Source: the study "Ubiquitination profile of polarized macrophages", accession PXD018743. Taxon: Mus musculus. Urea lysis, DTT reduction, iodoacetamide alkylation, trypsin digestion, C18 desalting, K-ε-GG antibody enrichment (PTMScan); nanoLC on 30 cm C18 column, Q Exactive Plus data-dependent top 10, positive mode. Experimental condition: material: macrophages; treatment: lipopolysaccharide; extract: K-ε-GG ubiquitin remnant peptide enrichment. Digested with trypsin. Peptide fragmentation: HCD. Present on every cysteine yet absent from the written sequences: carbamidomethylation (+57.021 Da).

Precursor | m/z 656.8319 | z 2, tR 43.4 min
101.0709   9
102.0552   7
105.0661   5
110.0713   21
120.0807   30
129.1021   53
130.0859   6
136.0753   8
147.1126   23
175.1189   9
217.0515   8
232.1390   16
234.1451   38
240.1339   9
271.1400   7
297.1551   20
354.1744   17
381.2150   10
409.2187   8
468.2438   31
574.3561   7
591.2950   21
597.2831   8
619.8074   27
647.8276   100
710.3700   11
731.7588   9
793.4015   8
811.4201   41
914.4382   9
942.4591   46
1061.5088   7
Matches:
- QK[+114.0429]MTLESFSK | firm
Elemental formula: C56H93N15O19S; Monoisotopic mass: 1311.6493 Da; Intensity explained: 72%; Bonds covered: 8 of 9; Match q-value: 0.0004; Observed mass: 1311.649 Da; Order not fixed by the main ion series: Q1-K2
Peak labels: 101.07 [a1+], 102.06 [immonium E], 120.08 [immonium F], 129.10 [y1-H2O+], 130.09 [y1-NH3+], 147.11 [y1+], 234.15 [y2+], 354.17 [b2-NH3+], 381.22 [y3+], 468.24 [y4+], 597.28 [y5+], 647.83 [p-H2O++], 710.37 [y6+], 793.40 [y7-H2O+], 811.42 [y7+], 914.44 [b7-H2O+], 942.46 [y8+], 1061.51 [b8-H2O+]